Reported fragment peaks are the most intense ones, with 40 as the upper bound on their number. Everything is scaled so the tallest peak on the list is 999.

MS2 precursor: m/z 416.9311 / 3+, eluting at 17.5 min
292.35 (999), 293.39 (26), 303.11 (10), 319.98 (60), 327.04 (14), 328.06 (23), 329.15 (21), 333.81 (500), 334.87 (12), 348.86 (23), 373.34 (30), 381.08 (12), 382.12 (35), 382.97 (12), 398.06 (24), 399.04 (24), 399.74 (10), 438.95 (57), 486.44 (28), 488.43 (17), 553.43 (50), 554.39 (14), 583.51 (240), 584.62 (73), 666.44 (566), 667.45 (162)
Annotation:
373.34: y3 +VVR
486.44: y4 +L
583.51: y5 +P
292.35: y5²⁺
348.86: y6²⁺ +I
553.43: b5
666.44: b6 +I
333.81: b6²⁺
438.95: b8²⁺ +PL
554.39: b5+i
584.62: y5+i
667.45: b6+i
Shortlist:
- GRLPEIPLVVR: 99%
PTMs: none
Chemical formula: C57H101N17O14
Mass error: +0.1 ppm
Matched intensity: 90%
Order not shown by the fragments: G1-E5, V9-R11

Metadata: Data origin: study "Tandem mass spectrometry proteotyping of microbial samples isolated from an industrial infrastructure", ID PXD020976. Protein cleavage by trypsin. The peptides were measured on LTQ Orbitrap. Low-resolution MS/MS; allow 0.5 m/z on fragment masses.